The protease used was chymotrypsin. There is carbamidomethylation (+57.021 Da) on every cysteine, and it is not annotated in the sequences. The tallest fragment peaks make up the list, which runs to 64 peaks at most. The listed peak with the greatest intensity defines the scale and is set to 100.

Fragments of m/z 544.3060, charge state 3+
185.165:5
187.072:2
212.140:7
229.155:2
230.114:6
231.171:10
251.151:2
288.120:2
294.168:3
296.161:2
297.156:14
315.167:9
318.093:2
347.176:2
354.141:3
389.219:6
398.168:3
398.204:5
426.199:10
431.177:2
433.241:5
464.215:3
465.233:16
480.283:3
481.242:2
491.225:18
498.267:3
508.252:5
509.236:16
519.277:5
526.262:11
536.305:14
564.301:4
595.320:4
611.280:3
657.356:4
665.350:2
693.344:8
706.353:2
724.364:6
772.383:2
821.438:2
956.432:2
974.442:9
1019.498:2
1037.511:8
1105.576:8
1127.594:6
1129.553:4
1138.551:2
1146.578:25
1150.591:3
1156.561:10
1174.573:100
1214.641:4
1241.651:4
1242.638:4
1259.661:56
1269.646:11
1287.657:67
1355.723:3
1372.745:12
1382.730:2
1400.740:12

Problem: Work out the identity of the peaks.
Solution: y2 at 231.171; b2 at 294.168; b4 at 465.233; b5 at 564.301; b6 at 693.344; b6^2+ at 347.176; b7 at 821.438; b9 at 1037.511; b10 at 1174.573; b11 at 1287.657; b12 at 1400.740; b9-H2O at 1019.498; b10-H2O at 1156.561; b11-H2O at 1269.646; b12-H2O at 1382.730; a5 at 536.305; a6 at 665.350; a10 at 1146.578; a11 at 1259.661; a12 at 1372.745; int HL at 251.151; int TDH at 354.141

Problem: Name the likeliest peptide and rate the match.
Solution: RHNGVEKTDHLIVL
Probability correct: 99%

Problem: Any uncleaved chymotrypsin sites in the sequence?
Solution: The number of missed sites is 1: after L11.

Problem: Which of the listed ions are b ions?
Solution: b2, b4, b5, b6, b7, b9, b10, b11 and b12.

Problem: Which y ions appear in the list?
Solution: y2.